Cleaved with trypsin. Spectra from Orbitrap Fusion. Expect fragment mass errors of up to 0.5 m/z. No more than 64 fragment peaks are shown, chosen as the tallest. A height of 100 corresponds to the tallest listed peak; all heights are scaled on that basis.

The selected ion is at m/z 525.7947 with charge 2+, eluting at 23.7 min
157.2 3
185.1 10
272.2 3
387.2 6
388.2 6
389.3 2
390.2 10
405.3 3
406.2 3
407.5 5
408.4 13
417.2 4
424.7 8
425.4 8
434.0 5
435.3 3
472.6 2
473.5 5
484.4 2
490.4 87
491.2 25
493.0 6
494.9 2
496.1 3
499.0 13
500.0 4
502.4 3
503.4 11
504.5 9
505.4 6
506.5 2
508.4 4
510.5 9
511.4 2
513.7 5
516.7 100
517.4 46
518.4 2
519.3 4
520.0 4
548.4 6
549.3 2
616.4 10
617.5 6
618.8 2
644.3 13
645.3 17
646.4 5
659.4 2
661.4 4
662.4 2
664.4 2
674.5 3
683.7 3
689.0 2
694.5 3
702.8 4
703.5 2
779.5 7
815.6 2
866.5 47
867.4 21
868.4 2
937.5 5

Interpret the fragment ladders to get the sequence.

The precursor ion (m/z 525.7947, charge 2+) has a neutral mass of 1049.575 Da.

y series | from C-terminus | start H2O + H+ (19.018):
y? 390.2: +371.2 = residues left unassigned
y? 503.4: +113.2 = L/I
y? 616.4: +113.0 = L/I
y? 779.5: +163.1 = Y
y? 866.5: +87.0 = S
y? 937.5: +71.0 = A
From the last y ion up to MH+: 113.1 = L/I

Beginning at a proton (1.007), read the b ions from the N-terminus:
b2 185.1: +184.1 = a gap that may be A + L/I, or P + S (this step gives no order)
b3 272.2: +87.1 = S
b4 435.3: +163.1 = Y
b5 548.4: +113.1 = L/I
b6 661.4: +113.0 = L/I
How far from the last b ion to MH+ minus water? 371.2 = residues left unassigned

The steps fix LASYLL<371.2>, where a mass stands for residues that they leave open. I and L are not distinguished.

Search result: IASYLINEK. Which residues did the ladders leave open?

371.2 = NEK (calculated 371.180)
The peptide's calculated mass is 1049.576 Da.

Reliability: very high
Marked peaks: 157.2 [a2], 185.1 [b2], 272.2 [b3], 390.2 [y3], 417.2 [b4-H2O], 435.3 [b4], 503.4 [y4], 516.7 [p-H2O(2+)], 548.4 [b5], 549.3 [b5 13C], 616.4 [y5], 661.4 [b6], 662.4 [b6 13C], 779.5 [y6], 866.5 [y7], 867.4 [y7 13C], 937.5 [y8]